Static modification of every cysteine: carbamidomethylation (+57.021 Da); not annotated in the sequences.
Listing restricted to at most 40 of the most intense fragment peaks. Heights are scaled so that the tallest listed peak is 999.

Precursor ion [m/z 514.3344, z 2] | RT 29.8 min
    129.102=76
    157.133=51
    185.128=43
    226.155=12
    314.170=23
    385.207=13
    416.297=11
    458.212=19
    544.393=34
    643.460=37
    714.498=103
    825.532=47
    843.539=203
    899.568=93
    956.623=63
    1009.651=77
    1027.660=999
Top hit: ALEAVKRLK (very high)
Modified residues: none
Elemental formula: C46H86N14O12
Calculated monoisotopic mass: 1026.6550 Da
Bonds covered: 6 of 8
Protein match: Structural maintenance of chromosomes protein 2 (SMC2, O95347)
Protein positions: 450-458
Precursor neutral mass: 1026.654 Da
Order not shown by the fragments: R7-K9
Peak identities:
y(3)	416.297
y(4)	544.393
y(5)	643.460
y(6)	714.498
y(7)	843.539
y(8)	956.623
b(2)	185.128
b(3)	314.170
b(4)	385.207
y(1)-H2O	129.102
y(7)-H2O	825.532
a(2)	157.133
precursor	1027.660

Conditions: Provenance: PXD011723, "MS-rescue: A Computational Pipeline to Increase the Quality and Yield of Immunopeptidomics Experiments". The sample originates from Homo sapiens. Detergent lysis, W6/32 anti-HLA class I immunoprecipitation, acid elution, reversed-phase prefractionation pooled into two fractions (odd/even), nano-UPLC-MS/MS on Orbitrap Fusion Lumos, unspecific cleavage, label-free. Peptides analyzed as is, no protease digest. Data acquired on Orbitrap Fusion Lumos.